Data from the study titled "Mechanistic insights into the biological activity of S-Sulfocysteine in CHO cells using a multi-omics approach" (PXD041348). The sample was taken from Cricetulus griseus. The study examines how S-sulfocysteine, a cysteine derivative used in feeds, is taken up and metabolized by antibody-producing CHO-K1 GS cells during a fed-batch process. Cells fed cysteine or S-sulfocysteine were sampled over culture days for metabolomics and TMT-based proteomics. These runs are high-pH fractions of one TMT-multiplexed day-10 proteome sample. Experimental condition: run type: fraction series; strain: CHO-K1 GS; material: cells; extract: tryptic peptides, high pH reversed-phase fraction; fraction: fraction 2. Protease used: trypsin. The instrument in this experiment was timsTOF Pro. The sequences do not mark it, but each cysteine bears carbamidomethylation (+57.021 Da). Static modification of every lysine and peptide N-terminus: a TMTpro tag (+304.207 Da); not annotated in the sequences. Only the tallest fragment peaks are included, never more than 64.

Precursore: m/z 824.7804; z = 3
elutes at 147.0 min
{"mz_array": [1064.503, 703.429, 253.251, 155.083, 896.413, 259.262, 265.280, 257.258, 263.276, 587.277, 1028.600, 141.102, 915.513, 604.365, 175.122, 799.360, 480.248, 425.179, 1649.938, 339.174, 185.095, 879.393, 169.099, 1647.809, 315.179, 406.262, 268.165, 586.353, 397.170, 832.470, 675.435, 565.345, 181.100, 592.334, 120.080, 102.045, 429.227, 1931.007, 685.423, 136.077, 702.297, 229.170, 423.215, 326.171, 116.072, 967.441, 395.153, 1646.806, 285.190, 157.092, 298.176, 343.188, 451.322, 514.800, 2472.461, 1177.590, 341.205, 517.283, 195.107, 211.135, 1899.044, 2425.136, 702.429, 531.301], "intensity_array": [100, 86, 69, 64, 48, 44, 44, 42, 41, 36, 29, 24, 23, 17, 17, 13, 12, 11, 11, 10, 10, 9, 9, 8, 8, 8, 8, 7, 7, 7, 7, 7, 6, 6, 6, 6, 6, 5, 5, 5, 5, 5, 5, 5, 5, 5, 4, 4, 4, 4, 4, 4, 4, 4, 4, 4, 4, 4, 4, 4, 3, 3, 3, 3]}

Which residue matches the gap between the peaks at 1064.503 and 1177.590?
Measured gap 113.087 versus residue mass 113.084: a match to leucine or isoleucine (L/I).

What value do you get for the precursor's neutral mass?
Neutral mass: 2471.319 Da; formula: (m/z − 1.00728) × 3.

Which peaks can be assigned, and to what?
175.12 y1 +R | 587.28 y5 | 702.30 y6 +D | 799.36 y7 +P | 896.41 y8 +P | 967.44 y9 +A | 1064.50 y10 +P | 1177.59 y11 +L | 406.26 b1 +T | 604.37 b3 +PT | 703.43 b4 +V | 915.51 b6 +PD | 1028.60 b7 +L | 879.39 y8-NH3 | 586.35 b3-H2O | 685.42 b4-H2O | 675.44 a4 | 141.10 PA-CO internal | 155.08 PG internal | 169.10 PA internal | 268.17 LPG internal | 298.18 PTV internal | 326.17 PDL internal | 480.25 PDLPG internal

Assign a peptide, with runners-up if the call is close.
TPTVPDLPGLLPAPPDGPEER - secure

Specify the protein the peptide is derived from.
Protein MTSS 1 isoform X8 (Mtss1, A0A9J7K083), residues 639 to 659; number of other genes with the same peptide: 1.

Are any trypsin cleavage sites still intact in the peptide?
Missed sites: 0.

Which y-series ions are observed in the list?
y1, y5, y6, y7, y8, y9, y10 and y11.